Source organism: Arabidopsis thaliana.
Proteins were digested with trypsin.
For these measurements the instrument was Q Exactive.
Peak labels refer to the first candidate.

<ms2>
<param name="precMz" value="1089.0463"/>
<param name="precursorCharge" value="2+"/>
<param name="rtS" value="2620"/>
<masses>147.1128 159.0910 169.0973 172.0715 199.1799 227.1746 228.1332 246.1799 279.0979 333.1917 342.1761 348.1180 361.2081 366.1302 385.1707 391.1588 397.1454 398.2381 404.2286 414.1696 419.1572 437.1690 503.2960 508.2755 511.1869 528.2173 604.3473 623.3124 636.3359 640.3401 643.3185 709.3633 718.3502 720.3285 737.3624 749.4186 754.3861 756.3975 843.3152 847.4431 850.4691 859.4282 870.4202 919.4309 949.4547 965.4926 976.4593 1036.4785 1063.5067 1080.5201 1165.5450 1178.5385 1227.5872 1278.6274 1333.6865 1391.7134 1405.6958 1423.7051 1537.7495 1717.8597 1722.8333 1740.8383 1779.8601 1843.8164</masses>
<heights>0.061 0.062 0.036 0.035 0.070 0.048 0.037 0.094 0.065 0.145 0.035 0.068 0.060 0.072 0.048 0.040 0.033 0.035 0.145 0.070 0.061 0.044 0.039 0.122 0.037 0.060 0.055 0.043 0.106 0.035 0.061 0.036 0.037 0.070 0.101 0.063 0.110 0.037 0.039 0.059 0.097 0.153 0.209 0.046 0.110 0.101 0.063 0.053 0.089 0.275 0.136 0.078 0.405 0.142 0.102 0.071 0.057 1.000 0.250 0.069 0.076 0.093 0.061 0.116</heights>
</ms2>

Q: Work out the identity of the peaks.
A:
  147.1128 y1+
  172.0715 internal NG
  199.1799 a2+
  227.1746 b2+
  228.1332 internal IN
  246.1799 y2+
  342.1761 internal INGG
  361.2081 y3+
  391.1588 internal QFD
  398.2381 b4+
  508.2755 y4+
  623.3124 b7-NH3+
  636.3359 y5+
  640.3401 b7+
  737.3624 b8-NH3+
  749.4186 y6+
  754.3861 b8+
  850.4691 y7+
  965.4926 y8+
  1080.5201 y9+
  1227.5872 y10+
  1405.6958 y12-H2O+
  1423.7051 y12+
  1537.7495 y13+
  1722.8333 y15+
  1779.8601 y16+

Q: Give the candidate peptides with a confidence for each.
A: IINGGGQNPVFDDTLQFDVK
Match probability: 0.99

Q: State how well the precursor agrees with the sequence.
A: The computed m/z is 1089.0473; the error is therefore -0.9 ppm.